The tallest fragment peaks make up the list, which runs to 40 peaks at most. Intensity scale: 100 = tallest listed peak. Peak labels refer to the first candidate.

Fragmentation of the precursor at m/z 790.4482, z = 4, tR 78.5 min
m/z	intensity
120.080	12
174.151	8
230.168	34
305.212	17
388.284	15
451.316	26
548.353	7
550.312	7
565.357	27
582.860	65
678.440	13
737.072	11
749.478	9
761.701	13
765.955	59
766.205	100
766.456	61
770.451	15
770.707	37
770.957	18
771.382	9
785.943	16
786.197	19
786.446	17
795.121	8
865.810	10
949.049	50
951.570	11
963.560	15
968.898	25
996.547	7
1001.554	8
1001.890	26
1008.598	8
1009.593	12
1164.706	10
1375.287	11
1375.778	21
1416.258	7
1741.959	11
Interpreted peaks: 451.316 is y1+, 565.357 is y2+, 678.440 is y3+, 749.478 is y4+, 951.570 is y6+, 949.049 is y12++, 550.312 is b3+, 548.353 is b5++, 1164.706 is b6-H3PO4+, 582.860 is b6-H3PO4++, 765.955 is prec-H3PO4++++, 785.943 is prec-H2O++++, 786.197 is prec-NH3++++, 120.080 is F immonium, 305.212 is cleaved tag, 766.205 is prec-H3PO4++++ isotope, 766.456 is prec-H3PO4++++ 2nd isotope, 786.446 is prec-NH3++++ isotope
Likeliest peptide: (tmtpro)-SGTLK(tmtpro)S(ph)PPK(tmtpro)GFDTTAINK(tmtpro)
Certainty: 90%
Close rivals: -
PTMs: a TMTpro tag on the N-terminus, a TMTpro tag on K5, phosphorylation on S6, a TMTpro tag on K9 and a TMTpro tag on K18 | Molecular formula: C114[13C]28H237N26[15N]8O42P | Calculated monoisotopic mass: 3157.7894 Da | Explained intensity: 61% | Backbone bonds with an ion: 8 of 17 | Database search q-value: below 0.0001 | Order not fixed by the main ion series: S1-T3, L4-K5, P7-D12

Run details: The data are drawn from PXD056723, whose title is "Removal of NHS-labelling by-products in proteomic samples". Species listed for the study: Homo sapiens and Bos taurus. The protease used was trypsin. Instrument used: Orbitrap Ascend. Fragmentation used: HCD.